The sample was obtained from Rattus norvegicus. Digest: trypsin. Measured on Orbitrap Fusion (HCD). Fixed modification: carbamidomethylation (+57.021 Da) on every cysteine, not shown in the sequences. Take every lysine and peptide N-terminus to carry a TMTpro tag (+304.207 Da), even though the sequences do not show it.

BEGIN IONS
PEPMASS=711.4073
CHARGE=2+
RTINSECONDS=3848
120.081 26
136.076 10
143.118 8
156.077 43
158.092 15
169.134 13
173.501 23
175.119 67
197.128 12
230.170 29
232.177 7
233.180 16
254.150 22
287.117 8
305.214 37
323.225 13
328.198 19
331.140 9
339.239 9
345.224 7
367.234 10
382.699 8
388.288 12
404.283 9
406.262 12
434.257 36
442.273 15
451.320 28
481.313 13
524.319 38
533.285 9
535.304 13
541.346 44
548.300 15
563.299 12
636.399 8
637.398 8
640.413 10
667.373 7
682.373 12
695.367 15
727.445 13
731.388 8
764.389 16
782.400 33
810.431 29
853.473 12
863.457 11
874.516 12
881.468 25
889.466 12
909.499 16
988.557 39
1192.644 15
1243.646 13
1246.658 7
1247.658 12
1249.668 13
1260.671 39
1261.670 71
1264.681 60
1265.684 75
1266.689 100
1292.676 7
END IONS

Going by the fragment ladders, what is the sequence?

From precursor m/z 711.4073 and charge 2+, the neutral mass comes to 1420.800 Da.

y ladder, starting at 19.018 for water plus a proton, read from the C-terminus:
y1 175.119: +156.101 = R
y3 345.224: +170.105 = a gap, perhaps A + V, or G + L/I
y5 541.346: +196.122 = a gap, perhaps P + V
y6 640.413: +99.067 = V
y7 727.445: +87.032 = S
y8 874.516: +147.071 = F
y9 988.557: +114.041 = N
Delta mass, final y ion to intact peptide (MH+): 433.25 = E with the terminal +304.21

b fragments, read from the N-terminus, starting with one proton (1.007):
b1 434.257: +433.250 = E with the terminal +304.21
b2 548.300: +114.043 = N
b3 695.367: +147.067 = F
b4 782.400: +87.033 = S
b5 881.468: +99.068 = V

Reading, N- to C-terminus: ENFSV<gap 196.122><gap 170.105>R (unresolved stretches are given as masses).

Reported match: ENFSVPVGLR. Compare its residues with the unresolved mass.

- PV: calculated 196.121, observed 196.122
- GL: calculated 170.106, observed 170.105
The peptide's calculated mass is 1420.800 Da.

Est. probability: 99%
Fragment assignments:
  175.119 y1 +R
  345.224 y3 +GL
  541.346 y5 +PV
  640.413 y6 +V
  727.445 y7 +S
  874.516 y8 +F
  988.557 y9 +N
  434.257 b1 +E
  548.300 b2 +N
  695.367 b3 +F
  782.400 b4 +S
  881.468 b5 +V
  158.092 y1-NH3
  328.198 y3-NH3
  524.319 y5-NH3
  764.389 b4-H2O
  863.457 b5-H2O
  406.262 a1
  667.373 a3
  853.473 a5
  254.150 internal-PVG
  367.234 internal-PVGL
  120.081 imm(F)
  305.214 cleaved tag